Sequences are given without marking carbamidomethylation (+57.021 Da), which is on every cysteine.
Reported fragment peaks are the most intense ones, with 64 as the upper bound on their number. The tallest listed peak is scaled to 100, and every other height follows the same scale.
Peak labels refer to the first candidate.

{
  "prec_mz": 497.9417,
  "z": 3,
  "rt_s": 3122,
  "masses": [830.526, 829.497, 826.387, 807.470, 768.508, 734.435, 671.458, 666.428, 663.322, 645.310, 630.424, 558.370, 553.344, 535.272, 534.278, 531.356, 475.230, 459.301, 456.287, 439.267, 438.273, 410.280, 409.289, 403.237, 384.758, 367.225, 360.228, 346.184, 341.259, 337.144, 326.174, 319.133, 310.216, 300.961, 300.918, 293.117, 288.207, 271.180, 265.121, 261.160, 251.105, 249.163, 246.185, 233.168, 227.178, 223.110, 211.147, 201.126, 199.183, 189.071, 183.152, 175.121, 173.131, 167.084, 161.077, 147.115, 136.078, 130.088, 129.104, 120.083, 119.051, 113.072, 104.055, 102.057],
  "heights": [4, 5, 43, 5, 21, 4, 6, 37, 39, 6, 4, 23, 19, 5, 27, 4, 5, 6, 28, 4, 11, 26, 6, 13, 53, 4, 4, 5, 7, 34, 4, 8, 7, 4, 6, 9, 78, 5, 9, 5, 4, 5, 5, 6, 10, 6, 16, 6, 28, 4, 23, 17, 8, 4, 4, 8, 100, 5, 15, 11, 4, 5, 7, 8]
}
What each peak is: y1 (175.121) | y2 (288.207) | y3 (403.237) | y4 (534.278) | y5 (663.322) | y6 (826.387) | b3 (341.259) | b4 (456.287) | b5 (553.344) | b6 (666.428) | b7 (829.497) | y2-NH3 (271.180) | y5-H2O (645.310) | b2-NH3 (211.147) | b4-H2O (438.273) | int YE-CO (265.121) | int YE (293.117) | int LDP (326.174) | imm(E) (102.057) | imm(M) (104.055) | imm(Y) (136.078)
Candidate: KVLDPLYEMDIR
P(correct): 99%
Other contenders: none found
Modifications: none
Elemental formula: C67H110N16O20S
Calculated monoisotopic mass: 1490.7803 Da
Precursor error: +15.4 ppm
Backbone bonds with an ion: 9 of 11
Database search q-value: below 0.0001
Source protein: Iron ABC transporter ATP-binding protein (CKN69_11960, A0A5F0MCS8)
Organism: Carnobacterium divergens

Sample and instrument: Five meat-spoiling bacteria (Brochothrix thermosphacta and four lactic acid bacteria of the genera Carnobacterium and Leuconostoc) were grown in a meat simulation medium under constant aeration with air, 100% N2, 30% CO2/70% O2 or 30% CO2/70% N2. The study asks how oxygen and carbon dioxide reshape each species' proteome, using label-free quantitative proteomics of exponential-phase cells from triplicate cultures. The sample: material: bacterial cells; medium: meat simulation medium; time: exponential growth phase. The digest was prepared with trypsin. Instrument: Q Exactive HF-X (fragmentation by HCD).